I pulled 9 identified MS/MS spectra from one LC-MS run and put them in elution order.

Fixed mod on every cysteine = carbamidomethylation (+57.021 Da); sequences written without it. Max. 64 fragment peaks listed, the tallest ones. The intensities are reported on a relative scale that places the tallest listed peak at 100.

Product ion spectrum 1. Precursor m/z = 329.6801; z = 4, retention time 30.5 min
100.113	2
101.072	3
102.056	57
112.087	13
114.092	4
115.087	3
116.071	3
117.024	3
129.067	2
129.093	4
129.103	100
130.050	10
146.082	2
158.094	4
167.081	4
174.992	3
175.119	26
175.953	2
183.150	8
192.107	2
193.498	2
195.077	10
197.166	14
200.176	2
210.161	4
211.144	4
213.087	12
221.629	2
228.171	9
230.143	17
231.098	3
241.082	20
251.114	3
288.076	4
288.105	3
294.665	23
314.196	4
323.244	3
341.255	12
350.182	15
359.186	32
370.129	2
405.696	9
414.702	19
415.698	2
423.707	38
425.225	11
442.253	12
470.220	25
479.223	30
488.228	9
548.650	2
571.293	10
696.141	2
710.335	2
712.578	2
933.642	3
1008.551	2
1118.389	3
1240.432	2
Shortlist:
* KVLEEEEQRR | very strong, 99%
Matched intensity: 54% | Taxon: Homo sapiens | Observed mass: 1314.691 Da
Annotated peaks: 175.119 is y1, 230.143 is y3^2, 294.665 is y4^2, 359.186 is y5^2, 423.707 is y6^2, 488.228 is y7^2, 228.171 is b2, 341.255 is b3, 571.293 is b9^2, 158.094 is y1-NH3, 314.196 is y2-NH3, 442.253 is y3-NH3, 221.629 is y3-NH3^2, 350.182 is y5-H2O^2, 414.702 is y6-H2O^2, 479.223 is y7-H2O^2, 210.161 is b2-H2O, 211.144 is b2-NH3, 323.244 is b3-H2O, 200.176 is a2, 101.072 is imm(Q), 102.056 is imm(E), 112.087 is imm(R-NH3)

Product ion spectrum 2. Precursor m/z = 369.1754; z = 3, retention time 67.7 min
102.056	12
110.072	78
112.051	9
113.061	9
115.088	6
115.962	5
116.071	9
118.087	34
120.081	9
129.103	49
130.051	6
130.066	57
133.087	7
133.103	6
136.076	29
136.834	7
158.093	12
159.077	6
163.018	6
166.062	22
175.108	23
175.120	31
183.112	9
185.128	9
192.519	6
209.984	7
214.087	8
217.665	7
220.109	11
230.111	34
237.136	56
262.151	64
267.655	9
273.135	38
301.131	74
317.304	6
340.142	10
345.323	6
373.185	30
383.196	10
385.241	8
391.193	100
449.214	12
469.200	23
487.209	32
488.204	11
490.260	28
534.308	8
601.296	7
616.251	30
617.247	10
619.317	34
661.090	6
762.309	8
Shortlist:
* HYWEVESR | very strong, 99%
Matched intensity: 51% | Taxon: Homo sapiens | Observed mass: 1104.504 Da
Annotated peaks: 175.120 is y1, 262.151 is y2, 391.193 is y3, 490.260 is y4, 301.131 is b2, 487.209 is b3, 616.251 is b4, 158.093 is y1-NH3, 373.185 is y3-H2O, 601.296 is y5-H2O, 469.200 is b3-H2O, 273.135 is a2, 102.056 is imm(E), 110.072 is imm(H), 136.076 is imm(Y)

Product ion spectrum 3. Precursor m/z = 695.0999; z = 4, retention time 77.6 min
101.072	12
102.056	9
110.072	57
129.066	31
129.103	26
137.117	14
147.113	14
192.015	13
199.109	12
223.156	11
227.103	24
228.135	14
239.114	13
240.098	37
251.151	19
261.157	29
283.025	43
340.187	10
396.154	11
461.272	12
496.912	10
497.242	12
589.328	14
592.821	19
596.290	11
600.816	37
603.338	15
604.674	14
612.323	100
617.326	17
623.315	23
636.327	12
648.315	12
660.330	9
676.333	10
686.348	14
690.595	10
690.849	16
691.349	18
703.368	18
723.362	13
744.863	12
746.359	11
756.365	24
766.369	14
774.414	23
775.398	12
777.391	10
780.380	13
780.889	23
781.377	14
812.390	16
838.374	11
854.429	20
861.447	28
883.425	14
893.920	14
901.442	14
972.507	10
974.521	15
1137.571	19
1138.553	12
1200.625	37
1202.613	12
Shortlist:
* QQSSPLVNKEEEHAPELSANQTVNK | strong, 90%
Matched intensity: 50% | Taxon: Homo sapiens | Observed mass: 2776.370 Da
Annotated peaks: 147.113 is y1, 261.157 is y2, 461.272 is y4, 589.328 is y5, 703.368 is y6, 774.414 is y7, 861.447 is y8, 974.521 is y9, 1200.625 is y11, 600.816 is y11^2, 636.327 is y12^2, 854.429 is b8, 129.103 is y1-H2O, 686.348 is y6-NH3, 239.114 is b2-H2O, 240.098 is b2-NH3, 623.315 is b6-H2O, 723.362 is b7-NH3, 676.333 is b12-H2O^2, 744.863 is b13-H2O^2, 780.380 is b14-H2O^2, 893.920 is b16-NH3^2, 101.072 is a1, 690.595 is precursor-H2O^4, 690.849 is precursor-NH3^4, 199.109 is internal PE-CO, 227.103 is internal PE, 340.187 is internal PEL, 396.154 is internal EEH, 102.056 is imm(E), 110.072 is imm(H)

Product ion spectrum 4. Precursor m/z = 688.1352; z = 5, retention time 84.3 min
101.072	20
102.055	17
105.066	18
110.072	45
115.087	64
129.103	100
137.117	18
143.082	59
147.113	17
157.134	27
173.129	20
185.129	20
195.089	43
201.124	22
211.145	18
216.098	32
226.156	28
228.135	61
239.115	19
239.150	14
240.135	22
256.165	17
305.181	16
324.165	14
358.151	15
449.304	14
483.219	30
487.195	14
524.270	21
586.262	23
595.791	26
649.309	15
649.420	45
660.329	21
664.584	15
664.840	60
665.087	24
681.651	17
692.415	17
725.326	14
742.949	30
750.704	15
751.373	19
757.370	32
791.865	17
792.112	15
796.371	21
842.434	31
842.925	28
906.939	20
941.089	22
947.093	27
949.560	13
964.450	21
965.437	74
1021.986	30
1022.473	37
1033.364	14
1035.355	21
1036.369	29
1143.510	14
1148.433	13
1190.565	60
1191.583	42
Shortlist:
* AALSQKPLNNNNEDDEGISHVPKPYGNNDSAK | strong, 90%
Matched intensity: 43% | Taxon: Homo sapiens | Observed mass: 3435.640 Da
Annotated peaks: 147.113 is y1, 305.181 is y3, 965.437 is y9, 483.219 is y9^2, 1190.565 is y11, 595.791 is y11^2, 757.370 is y14^2, 842.434 is y16^2, 906.939 is y17^2, 964.450 is y18^2, 1021.986 is y19^2, 681.651 is y19^3, 1143.510 is y21^2, 143.082 is b2, 256.165 is b3, 129.103 is y1-H2O, 201.124 is y2-NH3, 115.087 is a2, 324.165 is internal SHV, 101.072 is imm(Q), 102.055 is imm(E), 110.072 is imm(H)

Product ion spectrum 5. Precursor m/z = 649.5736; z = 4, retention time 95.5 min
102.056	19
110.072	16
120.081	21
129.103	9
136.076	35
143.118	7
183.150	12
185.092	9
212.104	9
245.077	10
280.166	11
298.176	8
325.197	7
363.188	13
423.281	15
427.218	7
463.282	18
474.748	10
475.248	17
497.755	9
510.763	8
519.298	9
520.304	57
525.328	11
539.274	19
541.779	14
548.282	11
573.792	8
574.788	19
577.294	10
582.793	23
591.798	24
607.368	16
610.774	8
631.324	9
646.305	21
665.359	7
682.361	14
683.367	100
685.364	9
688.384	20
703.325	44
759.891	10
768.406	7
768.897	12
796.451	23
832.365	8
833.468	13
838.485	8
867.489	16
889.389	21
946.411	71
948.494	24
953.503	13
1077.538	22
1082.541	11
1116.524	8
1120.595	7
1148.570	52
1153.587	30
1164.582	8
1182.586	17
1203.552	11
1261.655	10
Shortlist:
* PARPNLSGSSAGSPLSGLGGEGPGESEK | strong, 90%
Matched intensity: 39% | Taxon: Homo sapiens | Observed mass: 2594.265 Da
Annotated peaks: 363.188 is y3, 646.305 is y6, 703.325 is y7, 832.365 is y8, 889.389 is y9, 946.411 is y10, 1116.524 is y12, 1203.552 is y13, 325.197 is b3, 548.282 is b12^2, 1182.586 is b13, 591.798 is b13^2, 768.897 is b17^2, 129.103 is y1-H2O, 475.248 is b10-H2O^2, 510.763 is b11-H2O^2, 1077.538 is b12-H2O, 539.274 is b12-H2O^2, 1164.582 is b13-H2O, 582.793 is b13-H2O^2, 631.324 is b14-H2O^2, 759.891 is b17-H2O^2, 212.104 is internal GPG, 280.166 is internal SPL-H2O, 298.176 is internal SPL, 102.056 is imm(E)

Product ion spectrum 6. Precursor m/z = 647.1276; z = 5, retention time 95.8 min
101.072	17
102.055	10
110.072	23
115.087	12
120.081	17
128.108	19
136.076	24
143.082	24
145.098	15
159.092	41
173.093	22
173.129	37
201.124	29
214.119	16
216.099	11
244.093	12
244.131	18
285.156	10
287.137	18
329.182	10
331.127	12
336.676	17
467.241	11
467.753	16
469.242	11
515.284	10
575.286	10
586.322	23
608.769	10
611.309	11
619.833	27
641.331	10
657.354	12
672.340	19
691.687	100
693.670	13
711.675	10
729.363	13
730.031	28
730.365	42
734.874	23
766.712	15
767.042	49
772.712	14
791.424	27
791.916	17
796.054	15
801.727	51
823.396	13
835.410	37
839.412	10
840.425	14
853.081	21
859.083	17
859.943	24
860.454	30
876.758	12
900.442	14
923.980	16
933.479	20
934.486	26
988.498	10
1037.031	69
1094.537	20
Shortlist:
* VTTAAAAAATSQDPEQHLTELREPAPGTNQR | very strong, 99%
Matched intensity: 67% | Taxon: Homo sapiens | Observed mass: 3230.602 Da
Annotated peaks: 575.286 is y5, 672.340 is y6, 336.676 is y6^2, 840.425 is y8, 619.833 is y11^2, 734.874 is y13^2, 791.424 is y14^2, 859.943 is y15^2, 923.980 is y16^2, 988.498 is y17^2, 1037.031 is y18^2, 691.687 is y18^3, 1094.537 is y19^2, 730.031 is y19^3, 772.712 is y20^3, 801.727 is y21^3, 835.410 is y22^3, 859.083 is y23^3, 201.124 is b2, 515.284 is b6, 586.322 is b7, 657.354 is b8, 823.396 is y8-NH3, 611.309 is y11-NH3^2, 173.129 is a2, 115.087 is internal AA-CO, 143.082 is internal AA, 145.098 is internal TA-CO, 173.093 is internal TA, 214.119 is internal AAA, 216.099 is internal SQ, 244.093 is internal QD, 244.131 is internal TAA, 285.156 is internal AAAA, 331.127 is internal SQD, 101.072 is imm(Q), 102.055 is imm(E), 110.072 is imm(H), 730.365 is y19^3 13C

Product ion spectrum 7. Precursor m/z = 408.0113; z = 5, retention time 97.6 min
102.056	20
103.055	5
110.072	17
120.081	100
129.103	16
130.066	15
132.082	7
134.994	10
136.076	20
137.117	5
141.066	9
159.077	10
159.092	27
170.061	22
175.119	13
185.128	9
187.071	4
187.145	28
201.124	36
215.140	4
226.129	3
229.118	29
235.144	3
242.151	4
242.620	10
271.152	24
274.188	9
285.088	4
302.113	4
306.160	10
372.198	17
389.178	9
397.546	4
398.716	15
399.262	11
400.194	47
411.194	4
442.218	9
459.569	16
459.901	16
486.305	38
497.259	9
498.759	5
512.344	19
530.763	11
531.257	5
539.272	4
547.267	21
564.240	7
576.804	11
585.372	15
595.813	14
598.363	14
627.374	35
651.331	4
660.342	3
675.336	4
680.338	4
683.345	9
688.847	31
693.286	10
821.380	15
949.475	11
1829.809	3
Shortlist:
* RNEFLGELQKKEEEMR | very strong, 99%
Matched intensity: 47% | Observed mass: 2035.020 Da
Annotated peaks: 175.119 is y1, 306.160 is y2, 564.240 is y4, 693.286 is y5, 821.380 is y6, 411.194 is y6^2, 949.475 is y7, 539.272 is y8^2, 595.813 is y9^2, 397.546 is y9^3, 688.847 is y11^2, 459.569 is y11^3, 497.259 is y12^3, 271.152 is b2, 400.194 is b3, 547.267 is b4, 660.342 is b5, 530.763 is y8-NH3^2, 651.331 is y10-H2O^2, 680.338 is y11-NH3^2, 372.198 is a3, 159.077 is internal GE-CO, 187.071 is internal GE, 242.151 is internal LQ, 102.056 is imm(E), 120.081 is imm(F), 459.901 is y11^3 13C

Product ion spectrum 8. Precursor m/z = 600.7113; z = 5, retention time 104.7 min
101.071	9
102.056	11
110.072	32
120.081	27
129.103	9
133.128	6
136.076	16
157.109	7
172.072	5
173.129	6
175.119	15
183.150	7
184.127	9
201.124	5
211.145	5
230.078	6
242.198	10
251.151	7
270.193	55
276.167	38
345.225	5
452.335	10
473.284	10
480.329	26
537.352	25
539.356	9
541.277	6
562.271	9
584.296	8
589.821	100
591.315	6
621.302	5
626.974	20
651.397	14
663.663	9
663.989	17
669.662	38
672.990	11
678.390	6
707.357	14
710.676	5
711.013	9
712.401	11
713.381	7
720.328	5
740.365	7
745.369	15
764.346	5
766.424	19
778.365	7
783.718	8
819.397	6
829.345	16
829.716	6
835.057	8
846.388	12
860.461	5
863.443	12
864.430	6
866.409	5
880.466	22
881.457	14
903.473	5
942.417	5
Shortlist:
* RIPLGNDNIQQEGDRDYRFPPIETR | very strong, 99%
Matched intensity: 67% | Taxon: Homo sapiens | Observed mass: 2998.520 Da
Annotated peaks: 175.119 is y1, 276.167 is y2, 712.401 is y6, 589.821 is y9^2, 541.277 is y13^3, 584.296 is y14^3, 626.974 is y15^3, 669.662 is y16^3, 707.357 is y17^3, 745.369 is y18^3, 783.718 is y19^3, 270.193 is b2, 184.127 is b3^2, 480.329 is b4, 537.352 is b5, 651.397 is b6, 766.424 is b7, 880.466 is b8, 157.109 is y1-H2O, 863.443 is b8-NH3, 242.198 is a2, 452.335 is a4, 172.072 is internal GN, 183.150 is internal IP-CO, 211.145 is internal IP, 230.078 is internal ND, 101.071 is imm(Q), 102.056 is imm(E), 120.081 is imm(F), 136.076 is imm(Y)

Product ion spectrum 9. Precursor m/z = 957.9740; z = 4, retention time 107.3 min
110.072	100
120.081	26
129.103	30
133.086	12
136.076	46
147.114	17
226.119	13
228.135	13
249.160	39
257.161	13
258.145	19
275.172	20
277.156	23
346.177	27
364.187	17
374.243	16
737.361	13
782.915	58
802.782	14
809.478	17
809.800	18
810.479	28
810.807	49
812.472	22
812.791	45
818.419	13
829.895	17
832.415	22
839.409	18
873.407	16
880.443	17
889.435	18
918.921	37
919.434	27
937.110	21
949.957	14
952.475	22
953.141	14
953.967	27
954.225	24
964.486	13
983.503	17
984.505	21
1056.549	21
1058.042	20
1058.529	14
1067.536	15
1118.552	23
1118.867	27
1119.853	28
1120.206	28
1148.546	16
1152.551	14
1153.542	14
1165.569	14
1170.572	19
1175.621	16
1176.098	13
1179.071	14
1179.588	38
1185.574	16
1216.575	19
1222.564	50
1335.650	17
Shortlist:
* YISIHNLEASLGVHTYELAMNHLGDMTSEEVVQK | strong, 90%
Matched intensity: 37% | Taxon: Homo sapiens | Observed mass: 3827.867 Da
Annotated peaks: 147.114 is y1, 275.172 is y2, 374.243 is y3, 818.419 is y7, 1222.564 is y11, 1335.650 is y12, 1216.575 is y21^2, 277.156 is b2, 364.187 is b3, 964.486 is b17^2, 1056.549 is b19^2, 1152.551 is b31^3, 1185.574 is b32^3, 129.103 is y1-H2O, 257.161 is y2-H2O, 258.145 is y2-NH3, 346.177 is b3-H2O, 1170.572 is b21-NH3^2, 249.160 is a2, 110.072 is imm(H), 136.076 is imm(Y)

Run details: The sample was prepared from Homo sapiens. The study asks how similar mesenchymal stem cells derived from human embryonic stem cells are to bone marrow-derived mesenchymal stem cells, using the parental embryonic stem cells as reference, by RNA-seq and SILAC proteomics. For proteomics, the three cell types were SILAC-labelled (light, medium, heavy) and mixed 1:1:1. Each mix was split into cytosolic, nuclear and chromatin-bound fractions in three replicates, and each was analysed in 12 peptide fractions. The sample: material: cultured cells; method: SILAC triplex (light, medium, heavy), Q Exactive HCD DDA; mixed cell types: embryonic stem cells, embryonic stem cell-derived MSC, bone marrow-derived MSC; extract: nuclear protein fraction; fraction: 3. The peptides come from proteins digested with trypsin. Frag. method: HCD.